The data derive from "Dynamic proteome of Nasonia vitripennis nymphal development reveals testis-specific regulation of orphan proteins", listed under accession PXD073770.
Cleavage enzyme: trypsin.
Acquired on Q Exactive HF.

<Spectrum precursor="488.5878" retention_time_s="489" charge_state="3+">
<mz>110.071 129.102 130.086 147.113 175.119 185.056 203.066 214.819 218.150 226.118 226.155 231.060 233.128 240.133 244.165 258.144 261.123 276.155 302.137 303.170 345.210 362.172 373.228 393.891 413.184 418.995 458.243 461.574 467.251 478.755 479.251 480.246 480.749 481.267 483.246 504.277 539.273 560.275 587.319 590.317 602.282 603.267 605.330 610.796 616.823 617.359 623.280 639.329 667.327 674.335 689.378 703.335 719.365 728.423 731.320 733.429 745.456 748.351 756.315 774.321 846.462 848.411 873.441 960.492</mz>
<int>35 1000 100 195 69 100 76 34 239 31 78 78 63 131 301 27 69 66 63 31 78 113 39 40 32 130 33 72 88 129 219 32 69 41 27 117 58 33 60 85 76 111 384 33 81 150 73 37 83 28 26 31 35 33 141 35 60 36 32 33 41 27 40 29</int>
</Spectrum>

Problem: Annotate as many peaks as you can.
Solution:
m/z 129.102: y1-H2O+
m/z 130.086: y1-NH3+
m/z 147.113: y1+
m/z 226.155: y2-H2O+
m/z 244.165: y2+
m/z 302.137: b5++
m/z 303.170: y5++
m/z 345.210: y3+
m/z 362.172: PYT internal
m/z 467.251: precursor-CH4SO+++
m/z 560.275: b9++
m/z 587.319: y5-H2O+
m/z 602.282: b10-NH3++
m/z 603.267: b5+
m/z 605.330: y5+
m/z 610.796: b10++
m/z 667.327: b6-CH4SO+
m/z 703.335: a6+
m/z 731.320: b6+
m/z 733.429: y6+

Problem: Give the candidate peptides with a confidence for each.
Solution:
#1 M(+15.99)RANNQKPYTPK, 0.99